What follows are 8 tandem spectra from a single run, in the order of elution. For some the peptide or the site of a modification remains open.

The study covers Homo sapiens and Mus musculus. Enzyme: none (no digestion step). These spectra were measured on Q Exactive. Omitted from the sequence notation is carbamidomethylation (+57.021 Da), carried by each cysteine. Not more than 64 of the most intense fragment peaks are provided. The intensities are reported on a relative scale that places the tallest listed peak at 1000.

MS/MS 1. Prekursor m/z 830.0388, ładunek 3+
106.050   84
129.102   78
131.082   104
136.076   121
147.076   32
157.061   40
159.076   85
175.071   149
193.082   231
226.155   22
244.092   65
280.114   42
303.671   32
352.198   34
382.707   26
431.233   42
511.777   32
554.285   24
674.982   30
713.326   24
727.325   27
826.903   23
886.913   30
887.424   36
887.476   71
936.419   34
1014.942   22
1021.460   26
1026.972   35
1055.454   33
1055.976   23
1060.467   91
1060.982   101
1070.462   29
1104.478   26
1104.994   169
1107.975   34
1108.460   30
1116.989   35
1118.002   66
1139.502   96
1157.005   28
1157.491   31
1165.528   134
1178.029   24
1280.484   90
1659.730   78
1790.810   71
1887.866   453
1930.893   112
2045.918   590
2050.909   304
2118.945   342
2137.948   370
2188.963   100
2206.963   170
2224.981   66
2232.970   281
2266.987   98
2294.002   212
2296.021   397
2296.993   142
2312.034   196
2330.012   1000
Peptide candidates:
- SAPPTRGPPPSYGGSSRYDDYSSS (0.90)
Identified fragments: y1 106.05 | a2 131.08 | Imm-Y 136.08 | b2 159.08 | y2-H2O 175.07 | y2 193.08 | y3 280.11 | b8²⁺ 382.71 | b9²⁺ 431.23 | b17²⁺ 826.90 | b20-NH3²⁺ 1014.94 | b21²⁺ 1104.99 | y21-H2O²⁺ 1107.98 | y21-NH3²⁺ 1108.46 | y21²⁺ 1116.99 | b22-H2O²⁺ 1139.50 | y22-NH3²⁺ 1157.01 | y22²⁺ 1165.53 | y12 1280.48 | b19 1930.89 | b20 2045.92 | y21 2232.97 | b22 2296.02 | y22-H2O 2312.03 | y22 2330.01

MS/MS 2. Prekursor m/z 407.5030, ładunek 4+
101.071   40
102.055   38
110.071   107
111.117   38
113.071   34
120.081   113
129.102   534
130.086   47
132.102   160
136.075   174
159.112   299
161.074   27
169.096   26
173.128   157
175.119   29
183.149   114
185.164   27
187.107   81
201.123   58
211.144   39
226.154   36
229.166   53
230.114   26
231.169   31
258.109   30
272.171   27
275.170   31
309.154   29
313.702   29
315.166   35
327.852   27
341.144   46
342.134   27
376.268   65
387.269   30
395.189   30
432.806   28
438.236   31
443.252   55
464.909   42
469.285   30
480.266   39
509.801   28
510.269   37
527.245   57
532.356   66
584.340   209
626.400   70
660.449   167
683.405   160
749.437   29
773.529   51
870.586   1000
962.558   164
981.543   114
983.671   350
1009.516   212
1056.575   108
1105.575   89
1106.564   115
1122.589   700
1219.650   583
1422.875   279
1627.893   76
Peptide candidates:
- SVQETVLPIKKRKT (0.99)
Identified fragments: Imm-Q 101.07 | y1-H2O 102.06 | a2 159.11 | b2-H2O 169.10 | b2 187.11 | b3 315.17 | y6²⁺ 387.27 | int ETVL 443.25 | b5-H2O 527.25 | y4 532.36 | y5 660.45 | y6 773.53 | y7 870.59 | y8 983.67 | y12-H2O 1422.88

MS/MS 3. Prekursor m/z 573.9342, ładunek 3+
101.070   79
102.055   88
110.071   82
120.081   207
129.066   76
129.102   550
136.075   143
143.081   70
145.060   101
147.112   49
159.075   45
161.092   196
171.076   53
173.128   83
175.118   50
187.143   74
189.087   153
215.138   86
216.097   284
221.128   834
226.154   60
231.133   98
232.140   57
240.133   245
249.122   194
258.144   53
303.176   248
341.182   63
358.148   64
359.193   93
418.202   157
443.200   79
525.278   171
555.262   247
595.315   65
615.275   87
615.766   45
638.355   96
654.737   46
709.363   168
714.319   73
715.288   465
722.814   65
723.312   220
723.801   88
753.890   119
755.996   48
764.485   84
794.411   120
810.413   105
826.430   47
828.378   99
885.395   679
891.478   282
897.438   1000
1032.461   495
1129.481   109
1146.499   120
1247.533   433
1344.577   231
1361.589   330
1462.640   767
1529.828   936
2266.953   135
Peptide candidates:
- GSITNTNFGICHDAGR (0.99)
Identified fragments: int AG-CO 101.07 | Imm-H 110.07 | Imm-F 120.08 | int AG 129.07 | b2 145.06 | y1 175.12 | int IT-CO 187.14 | int IT 215.14 | int TN 216.10 | y2 232.14 | b3-H2O 240.13 | b3 258.14 | y3 303.18 | b4-H2O 341.18 | y6²⁺ 358.15 | b4 359.19 | y4 418.20 | y8²⁺ 443.20 | y5 555.26 | y11-H2O²⁺ 615.28 | y11-NH3²⁺ 615.77 | y6 715.29 | y13-H2O²⁺ 722.81 | y13-NH3²⁺ 723.31 | y7 828.38 | y8 885.40 | y9 1032.46 | y10-NH3 1129.48 | y10 1146.50 | y12-NH3 1344.58 | y12 1361.59 | y13 1462.64

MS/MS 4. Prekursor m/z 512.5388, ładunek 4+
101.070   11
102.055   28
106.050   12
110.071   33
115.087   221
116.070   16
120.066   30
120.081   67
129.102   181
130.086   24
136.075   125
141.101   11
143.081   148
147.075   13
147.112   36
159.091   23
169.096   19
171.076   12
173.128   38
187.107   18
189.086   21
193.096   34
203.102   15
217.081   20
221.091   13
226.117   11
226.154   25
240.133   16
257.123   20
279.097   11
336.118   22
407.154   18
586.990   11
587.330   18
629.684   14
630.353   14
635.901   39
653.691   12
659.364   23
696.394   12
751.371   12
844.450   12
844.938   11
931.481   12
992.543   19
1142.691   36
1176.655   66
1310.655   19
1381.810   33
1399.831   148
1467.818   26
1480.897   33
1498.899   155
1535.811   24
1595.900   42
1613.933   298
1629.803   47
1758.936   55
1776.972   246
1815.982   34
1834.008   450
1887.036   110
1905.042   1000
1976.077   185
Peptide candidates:
- AAAGYDVEKNNSRIKLGLK (0.50)
- AAAGYDVEKNNSRIKLGIK (0.50)
The sequence fits with Ile and with Leu.
Identified fragments (first sequence): Imm-E 102.06 | a2 115.09 | y1-H2O 129.10 | y1-NH3 130.09 | Imm-Y 136.08 | b2 143.08 | y1 147.11 | int GY-CO 193.10 | int GY 221.09 | int YD 279.10 | int GYD 336.12 | int AGYD 407.15 | y11²⁺ 635.90 | y18³⁺ 659.36 | y10 1142.69 | y12-H2O 1381.81 | y12 1399.83 | y13-H2O 1480.90 | y13 1498.90 | y14-H2O 1595.90 | y14 1613.93 | y15 1776.97 | y16-H2O 1815.98 | y16 1834.01 | y17-H2O 1887.04 | y17 1905.04 | y18 1976.08

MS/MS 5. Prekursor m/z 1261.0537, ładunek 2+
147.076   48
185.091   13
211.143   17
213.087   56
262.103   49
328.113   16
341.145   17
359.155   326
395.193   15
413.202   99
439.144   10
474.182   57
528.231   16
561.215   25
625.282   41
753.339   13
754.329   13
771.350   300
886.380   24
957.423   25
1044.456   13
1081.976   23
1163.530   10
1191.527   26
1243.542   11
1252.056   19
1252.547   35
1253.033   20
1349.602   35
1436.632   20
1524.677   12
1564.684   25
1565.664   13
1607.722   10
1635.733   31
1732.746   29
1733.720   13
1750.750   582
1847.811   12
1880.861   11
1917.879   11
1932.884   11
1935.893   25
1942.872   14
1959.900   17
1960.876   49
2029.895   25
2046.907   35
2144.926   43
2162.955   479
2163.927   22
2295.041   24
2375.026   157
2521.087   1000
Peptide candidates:
- [Gln->pyro-Glu]-QDTEEKSRSFSASQADPLSDPDQ (0.99)
Identified fragments: y1 147.08 | int DP-CO 185.09 | int PL 211.14 | int DP 213.09 | y2 262.10 | b3 328.11 | y3-H2O 341.15 | y3 359.16 | int DPLS 413.20 | b4-H2O 439.14 | y4 474.18 | y5 561.22 | int PLSDPD 625.28 | y7-H2O 753.34 | y7-NH3 754.33 | y7 771.35 | y8 886.38 | b8 957.42 | b9 1044.46 | b20²⁺ 1081.98 | a10 1163.53 | b10 1191.53 | y12 1243.54 | precursor-H2O²⁺ 1252.06 | precursor-NH3²⁺ 1252.55 | b12 1349.60 | b13 1436.63 | b14 1564.68 | a15 1607.72 | b15 1635.73 | b16-H2O 1732.75 | b16-NH3 1733.72 | b16 1750.75 | b17 1847.81 | y18-H2O 1917.88 | a18 1932.88 | y18 1935.89 | b18-H2O 1942.87 | b18 1960.88 | b19-H2O 2029.90 | y19-H2O 2046.91 | b20-H2O 2144.93 | b20 2162.96 | y21 2295.04 | b22 2375.03 | precursor 2521.09

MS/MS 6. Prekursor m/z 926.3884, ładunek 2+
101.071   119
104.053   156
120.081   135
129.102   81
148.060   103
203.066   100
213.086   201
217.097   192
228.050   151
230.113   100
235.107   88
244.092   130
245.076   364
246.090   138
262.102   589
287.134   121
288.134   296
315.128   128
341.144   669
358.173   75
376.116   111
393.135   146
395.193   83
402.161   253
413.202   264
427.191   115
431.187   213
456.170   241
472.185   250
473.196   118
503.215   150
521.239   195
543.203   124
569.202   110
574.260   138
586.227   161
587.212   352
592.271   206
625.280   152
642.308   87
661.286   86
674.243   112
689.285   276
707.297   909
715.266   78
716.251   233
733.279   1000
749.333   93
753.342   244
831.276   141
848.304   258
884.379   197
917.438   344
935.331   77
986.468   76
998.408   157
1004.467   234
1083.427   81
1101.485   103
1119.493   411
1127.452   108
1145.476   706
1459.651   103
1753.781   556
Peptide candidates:
- FSASQADPLSDPDQMNE (0.99)
Identified fragments: Imm-Q 101.07 | Imm-M 104.05 | Imm-F 120.08 | y1 148.06 | int SD 203.07 | int DP 213.09 | b2-H2O 217.10 | b2 235.11 | y2-H2O 244.09 | y2-NH3 245.08 | int MN 246.09 | y2 262.10 | int ASQ 287.13 | b3-H2O 288.13 | int QAD 315.13 | int PDQ 341.14 | int ASQA 358.17 | y3-NH3 376.12 | int SQAD 402.16 | int DPLS 413.20 | int DPDQ 456.17 | int PDQM 472.19 | b5 521.24 | b6-H2O 574.26 | int PDQMN 586.23 | b6 592.27 | int PLSDPD 625.28 | b7-H2O 689.29 | b7 707.30 | y6-H2O 715.27 | y6-NH3 716.25 | y6 733.28 | y7-NH3 831.28 | y7 848.30 | b9 917.44 | y8 935.33 | b10-H2O 986.47 | b10 1004.47 | b11-H2O 1101.49 | b11 1119.49 | y10-H2O 1127.45 | y10 1145.48

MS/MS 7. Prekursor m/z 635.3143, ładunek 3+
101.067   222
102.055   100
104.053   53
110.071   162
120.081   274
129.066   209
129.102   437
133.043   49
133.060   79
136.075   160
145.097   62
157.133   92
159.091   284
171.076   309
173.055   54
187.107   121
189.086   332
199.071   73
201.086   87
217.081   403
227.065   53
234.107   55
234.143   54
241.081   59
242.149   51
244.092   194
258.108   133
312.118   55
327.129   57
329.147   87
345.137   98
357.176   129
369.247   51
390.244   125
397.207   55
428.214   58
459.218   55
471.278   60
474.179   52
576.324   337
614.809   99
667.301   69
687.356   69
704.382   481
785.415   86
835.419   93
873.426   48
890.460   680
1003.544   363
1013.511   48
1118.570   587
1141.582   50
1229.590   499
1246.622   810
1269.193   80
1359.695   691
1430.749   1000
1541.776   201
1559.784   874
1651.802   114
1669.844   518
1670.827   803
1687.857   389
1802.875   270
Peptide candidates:
- TDQEAIQDLWQWRKS (0.99)
Identified fragments: Imm-E 102.06 | Imm-W 159.09 | a2 189.09 | b2-H2O 199.07 | int EA 201.09 | b2 217.08 | y2 234.14 | int IQ 242.15 | int DQ 244.09 | int QE 258.11 | b3-H2O 327.13 | int QEA 329.15 | b3 345.14 | int IQD 357.18 | y3 390.24 | int AIQD 428.21 | int WRK 471.28 | b4 474.18 | y4 576.32 | y9-H2O²⁺ 614.81 | y5-NH3 687.36 | y5 704.38 | y13-H2O²⁺ 835.42 | y6-NH3 873.43 | y6 890.46 | y7 1003.54 | y8 1118.57 | y9 1246.62 | y11 1430.75 | y12-H2O 1541.78 | y12 1559.78 | y13-H2O 1669.84 | y13-NH3 1670.83 | y13 1687.86 | y14 1802.88

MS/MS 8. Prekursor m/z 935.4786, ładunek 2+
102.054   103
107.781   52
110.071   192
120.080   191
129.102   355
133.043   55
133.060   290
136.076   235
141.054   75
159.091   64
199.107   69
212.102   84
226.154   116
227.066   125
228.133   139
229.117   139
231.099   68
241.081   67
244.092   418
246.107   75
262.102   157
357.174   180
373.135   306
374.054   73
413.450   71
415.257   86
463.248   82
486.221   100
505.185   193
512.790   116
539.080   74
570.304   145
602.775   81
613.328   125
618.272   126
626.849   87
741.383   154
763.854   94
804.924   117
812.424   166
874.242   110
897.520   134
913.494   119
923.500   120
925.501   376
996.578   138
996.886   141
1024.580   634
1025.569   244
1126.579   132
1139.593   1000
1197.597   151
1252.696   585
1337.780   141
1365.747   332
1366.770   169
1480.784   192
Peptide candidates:
- DDRLLQALVDILNEEN (0.99)
Identified fragments: Imm-E 102.05 | y1 133.06 | int LN 228.13 | int DI 229.12 | y2-H2O 244.09 | y2 262.10 | int LNE 357.17 | y3-H2O 373.14 | y4 505.19 | b9²⁺ 512.79 | b10²⁺ 570.30 | b5 613.33 | y5 618.27 | b11²⁺ 626.85 | b6 741.38 | b14²⁺ 804.92 | b7 812.42 | b8 925.50 | a9 996.58 | b9 1024.58 | b10 1139.59 | b11 1252.70 | a12 1337.78 | b12 1365.75